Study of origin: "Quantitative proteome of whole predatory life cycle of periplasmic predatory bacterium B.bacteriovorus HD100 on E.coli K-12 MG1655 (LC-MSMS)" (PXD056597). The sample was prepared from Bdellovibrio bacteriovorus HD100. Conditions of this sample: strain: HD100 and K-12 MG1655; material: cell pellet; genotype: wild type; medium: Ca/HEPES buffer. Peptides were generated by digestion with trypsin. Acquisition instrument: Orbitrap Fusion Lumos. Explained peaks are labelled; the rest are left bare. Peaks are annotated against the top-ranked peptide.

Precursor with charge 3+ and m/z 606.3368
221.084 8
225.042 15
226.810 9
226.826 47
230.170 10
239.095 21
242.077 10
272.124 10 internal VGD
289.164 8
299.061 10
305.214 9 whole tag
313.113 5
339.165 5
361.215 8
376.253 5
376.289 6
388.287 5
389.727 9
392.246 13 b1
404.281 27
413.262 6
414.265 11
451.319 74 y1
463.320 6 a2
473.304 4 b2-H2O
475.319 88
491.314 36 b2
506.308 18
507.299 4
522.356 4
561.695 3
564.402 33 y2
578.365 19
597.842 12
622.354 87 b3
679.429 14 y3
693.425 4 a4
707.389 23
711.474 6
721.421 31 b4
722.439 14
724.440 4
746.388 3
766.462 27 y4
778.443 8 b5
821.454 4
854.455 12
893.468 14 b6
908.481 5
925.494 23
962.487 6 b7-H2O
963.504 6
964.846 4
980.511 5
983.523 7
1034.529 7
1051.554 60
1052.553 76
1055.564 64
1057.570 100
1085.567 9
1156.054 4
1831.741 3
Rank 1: (tmtpro)-SVMVGDSASDLK(tmtpro) (99%)
Molecular formula: C65[13C]14H135N15[15N]4O26S
Calculated monoisotopic mass: 1815.9897 Da
Mass error: -0.6 ppm
Share of listed intensity explained: 32%
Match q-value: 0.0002
Protein's organism: Bdellovibrio bacteriovorus
Measured neutral mass: 1815.989 Da
Probable second peptide in the scan: (tmtpro)-SVSEFALR, 2+, precursor 606.85. Ions: y4 = 506.308; b4 = 707.389; y7 = 821.454; b5 = 854.455; b6 = 925.494